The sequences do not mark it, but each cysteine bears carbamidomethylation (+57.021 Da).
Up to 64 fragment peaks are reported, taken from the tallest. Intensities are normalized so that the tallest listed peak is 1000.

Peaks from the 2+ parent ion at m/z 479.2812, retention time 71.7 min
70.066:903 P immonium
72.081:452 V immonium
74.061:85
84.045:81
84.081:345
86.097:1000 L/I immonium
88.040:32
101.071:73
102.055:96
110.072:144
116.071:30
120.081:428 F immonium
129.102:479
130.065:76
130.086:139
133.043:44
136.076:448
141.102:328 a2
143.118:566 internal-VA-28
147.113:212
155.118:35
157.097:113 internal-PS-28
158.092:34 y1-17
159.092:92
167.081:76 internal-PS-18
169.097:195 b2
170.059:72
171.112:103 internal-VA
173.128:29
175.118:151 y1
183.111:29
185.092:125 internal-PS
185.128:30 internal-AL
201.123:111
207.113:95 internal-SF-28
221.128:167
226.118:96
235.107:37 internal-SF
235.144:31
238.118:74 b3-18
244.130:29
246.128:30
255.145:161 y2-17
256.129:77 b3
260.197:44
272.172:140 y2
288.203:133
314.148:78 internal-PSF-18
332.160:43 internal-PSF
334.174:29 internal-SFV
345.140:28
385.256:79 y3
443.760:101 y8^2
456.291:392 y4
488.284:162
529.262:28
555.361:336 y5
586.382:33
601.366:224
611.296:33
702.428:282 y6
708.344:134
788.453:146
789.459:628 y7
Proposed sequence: APSFVALPR
Probability correct: 0.99
Modifications: none
Molecular formula: C45H72N12O11
Precursor error: +3.6 ppm
Explained intensity: 64%
Protein's organism: Mytilus edulis
Neutral mass: 956.548 Da

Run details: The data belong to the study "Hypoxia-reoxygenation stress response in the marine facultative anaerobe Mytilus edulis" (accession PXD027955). Organism of origin: Mytilus edulis. Sample details: material: digestive gland mitochondria; extract: phosphoprotein enrichment; treatment: hypoxia-reoxygenation (10 min anoxia, 15 min reoxygenation). Proteins were cut into peptides with trypsin. Instrument used: Q Exactive.